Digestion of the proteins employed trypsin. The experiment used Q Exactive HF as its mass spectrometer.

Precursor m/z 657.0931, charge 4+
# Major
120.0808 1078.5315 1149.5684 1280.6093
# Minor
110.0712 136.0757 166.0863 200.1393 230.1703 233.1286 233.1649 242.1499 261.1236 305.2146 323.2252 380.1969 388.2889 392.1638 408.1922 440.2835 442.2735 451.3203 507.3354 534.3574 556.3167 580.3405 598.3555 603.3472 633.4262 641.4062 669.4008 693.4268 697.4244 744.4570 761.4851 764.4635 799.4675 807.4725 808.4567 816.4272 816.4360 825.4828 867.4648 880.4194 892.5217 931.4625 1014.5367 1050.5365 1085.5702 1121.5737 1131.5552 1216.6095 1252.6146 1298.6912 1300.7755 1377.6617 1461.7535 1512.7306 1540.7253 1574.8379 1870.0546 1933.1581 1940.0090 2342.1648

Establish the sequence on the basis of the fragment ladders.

Converting the precursor at m/z 657.0931 (4+) to neutral mass gives 2624.343 Da.

The y-ion series, read from the C-terminus, with a start of 19.018 (water plus a proton):
y1 451.3203: +432.3025 = K(+304.21)
y2 598.3555: +147.0352 = M(+15.99)
y3 697.4244: +99.0689 = V
y4 825.4828: +128.0584 = Q
Step from the last y ion to MH+: 1799.87 = a gap (residues unknown)

b-ion ladder, read starting at the N-terminus, from a single proton (1.007):
b1 442.2735: +441.2662 = H with the terminal +304.21
b2 556.3167: +114.0432 = N
b3 669.4008: +113.0841 = L/I
b4 816.4360: +147.0352 = M(+15.99)
b5 931.4625: +115.0265 = D
b6 1078.5315: +147.0690 = F
b7 1149.5684: +71.0369 = A
b8 1280.6093: +131.0409 = M
b9 1377.6617: +97.0524 = P
b10 1540.7253: +163.0636 = Y

b 1540.7253 plus y 825.4828 differs from the neutral mass plus two protons by 260.15 = perhaps F + L/I (order unknown)

Combined: [+304.2071]-HNLM[+15.9949]DFAMPY(260.15 Da)QVM[+15.9949]K[+304.2071]. These steps give only the mass of each gap. L is written for L/I.

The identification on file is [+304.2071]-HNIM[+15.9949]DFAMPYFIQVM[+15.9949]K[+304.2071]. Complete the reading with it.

FI accounts for the 260.15 gap (calc. 260.152).
The peptide's calculated mass is 2624.345 Da.

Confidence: 0.99
Annotated peaks: 451.3203 y1 +K[+304.2071], 598.3555 y2 +M[+15.9949], 697.4244 y3 +V, 825.4828 y4 +Q, 442.2735 b1 +[+304.2071]-H, 556.3167 b2 +N, 669.4008 b3 +I, 816.4360 b4 +M[+15.9949], 931.4625 b5 +D, 1078.5315 b6 +F, 1149.5684 b7 +A, 1280.6093 b8 +M, 1377.6617 b9 +P, 1540.7253 b10 +Y, 534.3574 y2-CH4SO, 633.4262 y3-CH4SO, 761.4851 y4-CH4SO, 807.4725 y4-H2O, 808.4567 y4-NH3, 867.4648 b5-CH4SO, 1014.5367 b6-CH4SO, 1085.5702 b7-CH4SO, 1131.5552 b7-H2O, 1216.6095 b8-CH4SO, 641.4062 a3, 1050.5365 a6, 1121.5737 a7, 1252.6146 a8, 1512.7306 a10, 233.1286 int PY-CO, 242.1499 int IQ, 261.1236 int PY, 392.1638 int MPY, 408.1922 int PYF, 110.0712 imm H, 120.0808 imm F, 136.0757 imm Y, 305.2146 cleaved tag